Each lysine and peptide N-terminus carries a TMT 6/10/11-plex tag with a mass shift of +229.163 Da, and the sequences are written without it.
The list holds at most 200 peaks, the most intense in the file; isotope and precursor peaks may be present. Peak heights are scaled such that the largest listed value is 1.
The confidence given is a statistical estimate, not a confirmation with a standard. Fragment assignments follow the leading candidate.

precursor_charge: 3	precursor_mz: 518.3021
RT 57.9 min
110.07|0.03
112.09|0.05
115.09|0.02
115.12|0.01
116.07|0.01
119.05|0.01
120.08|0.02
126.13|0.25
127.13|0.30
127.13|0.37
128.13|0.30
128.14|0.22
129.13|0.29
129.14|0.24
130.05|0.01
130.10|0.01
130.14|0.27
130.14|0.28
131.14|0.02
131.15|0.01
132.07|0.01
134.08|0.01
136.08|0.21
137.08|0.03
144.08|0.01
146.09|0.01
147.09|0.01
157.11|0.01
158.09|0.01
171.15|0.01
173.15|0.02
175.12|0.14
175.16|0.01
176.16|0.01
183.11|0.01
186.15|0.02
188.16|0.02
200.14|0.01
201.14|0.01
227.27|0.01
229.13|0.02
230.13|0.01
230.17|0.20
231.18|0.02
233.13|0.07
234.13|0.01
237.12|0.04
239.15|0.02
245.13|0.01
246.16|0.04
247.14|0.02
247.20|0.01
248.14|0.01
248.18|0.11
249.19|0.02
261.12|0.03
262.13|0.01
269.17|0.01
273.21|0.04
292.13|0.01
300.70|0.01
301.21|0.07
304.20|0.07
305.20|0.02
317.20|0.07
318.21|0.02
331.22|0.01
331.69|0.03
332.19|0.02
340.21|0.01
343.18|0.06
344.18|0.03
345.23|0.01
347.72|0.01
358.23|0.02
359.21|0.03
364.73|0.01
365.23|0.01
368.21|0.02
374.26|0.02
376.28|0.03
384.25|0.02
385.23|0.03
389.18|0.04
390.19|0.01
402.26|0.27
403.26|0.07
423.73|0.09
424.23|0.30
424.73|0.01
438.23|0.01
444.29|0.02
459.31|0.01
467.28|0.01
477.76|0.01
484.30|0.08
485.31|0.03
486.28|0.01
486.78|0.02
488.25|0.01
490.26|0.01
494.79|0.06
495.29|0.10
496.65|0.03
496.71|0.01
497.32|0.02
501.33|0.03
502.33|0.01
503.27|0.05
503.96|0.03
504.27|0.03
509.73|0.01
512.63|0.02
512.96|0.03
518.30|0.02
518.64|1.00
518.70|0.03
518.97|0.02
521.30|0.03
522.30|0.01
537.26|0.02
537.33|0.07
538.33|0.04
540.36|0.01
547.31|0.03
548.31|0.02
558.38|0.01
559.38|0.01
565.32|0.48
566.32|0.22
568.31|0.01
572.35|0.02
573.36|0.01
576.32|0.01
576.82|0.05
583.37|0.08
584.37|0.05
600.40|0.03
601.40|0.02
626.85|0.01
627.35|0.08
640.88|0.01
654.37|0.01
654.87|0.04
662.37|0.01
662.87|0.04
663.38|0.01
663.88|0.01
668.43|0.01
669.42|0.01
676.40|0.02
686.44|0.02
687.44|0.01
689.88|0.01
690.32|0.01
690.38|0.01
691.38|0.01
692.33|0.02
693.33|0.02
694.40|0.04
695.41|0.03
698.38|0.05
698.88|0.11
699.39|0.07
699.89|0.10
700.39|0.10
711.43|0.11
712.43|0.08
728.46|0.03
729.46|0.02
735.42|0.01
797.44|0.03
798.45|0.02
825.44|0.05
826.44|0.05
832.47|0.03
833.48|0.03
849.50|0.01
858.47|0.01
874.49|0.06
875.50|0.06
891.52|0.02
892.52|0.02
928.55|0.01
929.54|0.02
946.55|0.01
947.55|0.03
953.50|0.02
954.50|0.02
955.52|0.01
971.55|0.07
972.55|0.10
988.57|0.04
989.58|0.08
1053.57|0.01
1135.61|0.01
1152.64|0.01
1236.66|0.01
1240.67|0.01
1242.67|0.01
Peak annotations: 175.12 [y1 +R], 246.16 [y2 +A], 501.33 [y4 +VR], 600.40 [y5 +V], 300.70 [y5++], 728.46 [y6 +Q], 364.73 [y6++], 891.52 [y7 +Y], 988.57 [y8 +P], 494.79 [y8++], 576.32 [y9++ +Y], 626.85 [y10++ +T], 301.21 [b1 +A], 402.26 [b2 +T], 565.32 [b3 +Y], 662.37 [b4 +P], 825.44 [b5 +Y], 953.50 [b6 +Q], 654.37 [b9++ +VVR], 157.11 [y1-H2O], 158.09 [y1-NH3], 229.13 [y2-NH3], 385.23 [y3-NH3], 484.30 [y4-NH3], 583.37 [y5-NH3], 711.43 [y6-NH3], 874.49 [y7-NH3], 971.55 [y8-NH3], 486.28 [y8-NH3++], 384.25 [b2-H2O], 547.31 [b3-H2O], 273.21 [a1], 374.26 [a2], 537.33 [a3], 797.44 [a5], 518.30 [p+++], 233.13 [internal YP-CO], 261.12 [internal YP], 292.13 [internal YQ], 389.18 [internal PYQ], 488.25 [internal PYQV], 112.09 [imm(R-NH3)], 136.08 [imm(Y)], 230.17 [tag ion], 126.13 [reporter ion], 127.13 [reporter ion], 127.13 [reporter ion], 128.13 [reporter ion], 128.14 [reporter ion], 129.13 [reporter ion], 129.14 [reporter ion], 130.14 [reporter ion], 130.14 [reporter ion], 131.14 [reporter ion], 131.15 [reporter ion], 137.08 [imm(Y) M+1], 231.18 [tag ion M+1], 234.13 [internal YP-CO M+1], 262.13 [internal YP M+1], 390.19 [internal PYQ M+1], 403.26 [b2 M+1], 485.31 [y4-NH3 M+1], 502.33 [y4 M+1], 538.33 [a3 M+1], 548.31 [b3-H2O M+1], 566.32 [b3 M+1], 584.37 [y5-NH3 M+1], 601.40 [y5 M+1], 712.43 [y6-NH3 M+1], 729.46 [y6 M+1], 798.45 [a5 M+1], 826.44 [b5 M+1]
Sequence: ATYPYQVVRAR - 99%
PTMs: only the fixed ones
Elemental formula: C68[13C]4H114N19[15N]O18
Organism: Homo sapiens
Measured neutral mass: 1551.884 Da
Specificity: one end was not made by the enzyme

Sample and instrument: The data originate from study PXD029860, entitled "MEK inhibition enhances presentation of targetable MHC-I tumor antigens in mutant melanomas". In terms of species, the sample is from Homo sapiens. The sample: strain: SK-MEL-28; material: melanoma cells. Proteins were cut into peptides with trypsin. Instrument and fragmentation method: Orbitrap Exploris 480, HCD.